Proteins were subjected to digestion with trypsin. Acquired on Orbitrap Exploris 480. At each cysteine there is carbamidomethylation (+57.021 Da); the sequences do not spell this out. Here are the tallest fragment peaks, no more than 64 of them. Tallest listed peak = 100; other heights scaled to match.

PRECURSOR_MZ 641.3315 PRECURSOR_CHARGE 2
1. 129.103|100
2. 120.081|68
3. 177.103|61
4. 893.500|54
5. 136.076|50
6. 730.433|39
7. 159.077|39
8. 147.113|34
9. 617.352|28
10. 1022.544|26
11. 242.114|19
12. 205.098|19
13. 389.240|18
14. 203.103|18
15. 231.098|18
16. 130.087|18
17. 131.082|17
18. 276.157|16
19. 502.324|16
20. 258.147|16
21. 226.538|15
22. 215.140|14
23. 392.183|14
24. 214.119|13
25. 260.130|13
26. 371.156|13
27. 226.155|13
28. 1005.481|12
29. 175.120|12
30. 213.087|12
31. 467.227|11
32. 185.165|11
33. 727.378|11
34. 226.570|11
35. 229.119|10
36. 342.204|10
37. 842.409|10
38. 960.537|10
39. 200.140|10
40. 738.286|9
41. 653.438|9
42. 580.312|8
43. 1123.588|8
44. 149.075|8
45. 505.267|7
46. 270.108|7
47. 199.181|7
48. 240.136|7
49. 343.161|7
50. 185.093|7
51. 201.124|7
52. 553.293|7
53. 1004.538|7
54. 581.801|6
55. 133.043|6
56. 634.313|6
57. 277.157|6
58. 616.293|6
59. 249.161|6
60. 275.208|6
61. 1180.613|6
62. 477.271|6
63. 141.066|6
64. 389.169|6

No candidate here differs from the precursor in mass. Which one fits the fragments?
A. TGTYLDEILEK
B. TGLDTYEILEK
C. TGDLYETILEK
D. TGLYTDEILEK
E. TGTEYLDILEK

E, namely TGTEYLDILEK.

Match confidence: confident, 99%
Peak assignments: 129.103 is y1-H2O; 893.500 is y7; 136.076 is Y immonium; 730.433 is y6; 159.077 is b2; 147.113 is y1; 617.352 is y5; 1022.544 is y8; 242.114 is b3-H2O; 389.240 is y3; 203.103 is internal TE-CO; 231.098 is internal TE; 130.087 is y1-NH3; 131.082 is a2; 276.157 is y2; 502.324 is y4; 258.147 is y2-H2O; 392.183 is internal YLD; 371.156 is b4-H2O; 213.087 is internal TE-H2O; 229.119 is internal LD; 342.204 is internal LDI; 1123.588 is y9; 505.267 is internal YLDI; 201.124 is internal LD-CO; 553.293 is y9-H2O^2; 1004.538 is y8-H2O; 581.801 is y10-H2O^2; 277.157 is internal YL; 249.161 is internal YL-CO; 1180.613 is y10; 141.066 is b2-H2O; 389.169 is b4